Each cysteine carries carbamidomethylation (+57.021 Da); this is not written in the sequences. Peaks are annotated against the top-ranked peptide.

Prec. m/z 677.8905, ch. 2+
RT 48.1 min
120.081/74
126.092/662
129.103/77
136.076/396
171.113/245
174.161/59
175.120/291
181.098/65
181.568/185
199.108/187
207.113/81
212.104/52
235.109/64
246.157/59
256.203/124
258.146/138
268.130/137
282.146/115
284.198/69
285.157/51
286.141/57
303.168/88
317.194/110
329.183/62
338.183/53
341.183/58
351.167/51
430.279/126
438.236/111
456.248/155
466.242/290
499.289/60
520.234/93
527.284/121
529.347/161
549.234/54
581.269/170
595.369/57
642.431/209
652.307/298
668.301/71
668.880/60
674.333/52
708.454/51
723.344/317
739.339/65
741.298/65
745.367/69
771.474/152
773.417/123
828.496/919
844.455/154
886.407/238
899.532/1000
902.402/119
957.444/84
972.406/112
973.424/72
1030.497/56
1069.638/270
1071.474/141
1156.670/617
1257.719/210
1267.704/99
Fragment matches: 175.120 is y1 +R; 246.157 is y2 +A; 317.194 is y3 +A; 430.279 is y4 +L; 529.347 is y5 +V; 642.431 is y6 +I; 771.474 is y7 +E; 828.496 is y8 +G; 899.532 is y9 +A; 1069.638 is y10 +K[Acetyl]; 1156.670 is y11 +S; 1257.719 is y12 +T; 199.108 is b2 +PT; 286.141 is b3 +S; 456.248 is b4 +K[Acetyl]; 527.284 is b5 +A; 181.098 is b2-18; 268.130 is b3-18; 438.236 is b4-18; 171.113 is a2; 258.146 is a3; 499.289 is a5; 668.880 is precursor-18^2+; 284.198 is int VLA; 329.183 is int SK[Acetyl]A; 126.092 is immonium K(ac)-17
Ranking:
1. PTSK[Acetyl]AGEIVLAAR [0.99]
Modified residues: acetylation on K4
Molecular formula: C59H103N17O19
Calculated monoisotopic mass: 1353.7616 Da
Mass error: +3.6 ppm
Organism: Saccharomyces cerevisiae
Termini: one end was not made by the enzyme
Residues whose order the peaks leave open: none

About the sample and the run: The material is from Saccharomyces cerevisiae. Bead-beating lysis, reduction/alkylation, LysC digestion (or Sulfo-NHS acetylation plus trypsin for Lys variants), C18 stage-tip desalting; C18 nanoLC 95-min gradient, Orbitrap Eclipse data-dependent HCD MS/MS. Protease: trypsin. MS instrument: Orbitrap Eclipse | fragmentation: HCD.